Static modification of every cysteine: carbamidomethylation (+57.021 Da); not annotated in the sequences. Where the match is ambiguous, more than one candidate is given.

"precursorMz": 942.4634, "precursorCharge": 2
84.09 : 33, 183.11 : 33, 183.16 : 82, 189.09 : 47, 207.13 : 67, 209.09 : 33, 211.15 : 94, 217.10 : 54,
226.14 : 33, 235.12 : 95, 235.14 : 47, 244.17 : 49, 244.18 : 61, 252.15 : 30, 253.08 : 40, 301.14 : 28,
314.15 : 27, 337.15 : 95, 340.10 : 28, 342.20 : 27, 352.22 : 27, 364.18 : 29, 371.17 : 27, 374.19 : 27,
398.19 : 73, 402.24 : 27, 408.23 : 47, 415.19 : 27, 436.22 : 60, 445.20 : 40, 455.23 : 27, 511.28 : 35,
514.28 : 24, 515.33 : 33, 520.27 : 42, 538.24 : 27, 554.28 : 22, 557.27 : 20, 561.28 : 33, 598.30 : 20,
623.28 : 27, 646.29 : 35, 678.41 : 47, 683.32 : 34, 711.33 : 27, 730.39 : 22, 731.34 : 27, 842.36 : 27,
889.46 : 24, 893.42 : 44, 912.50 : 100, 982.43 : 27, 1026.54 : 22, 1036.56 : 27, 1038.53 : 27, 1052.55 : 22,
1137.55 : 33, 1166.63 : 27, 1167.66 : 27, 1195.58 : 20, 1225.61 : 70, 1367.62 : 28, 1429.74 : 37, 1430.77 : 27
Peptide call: TDTPIMAQNPHYISAPK
Conf.: 90%
Alternative assignments: none
Elemental formula: C83H130N22O26S; Matched intensity: 15%; Cleavages seen: 7 of 16; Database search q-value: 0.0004; From protein: NADH-quinone oxidoreductase subunit D (nuoD, O25853); Species: Helicobacter pylori; Observed mass: 1882.912 Da; Residues the ladder does not order: T1-P4, I5-M6, A7-Q8, P10-Y12, S14-A15, P16-K17
Assignments: 244.17 = y2, 402.24 = y4, 415.19 = b4, 515.33 = y5, 912.50 = y8, 1026.54 = y9, 1137.55 = y10-NH3, 1225.61 = y11

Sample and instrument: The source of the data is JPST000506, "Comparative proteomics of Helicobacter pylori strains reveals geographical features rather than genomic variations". Conditions of this sample: organism: Helicobacter pylori. Cleavage enzyme: trypsin.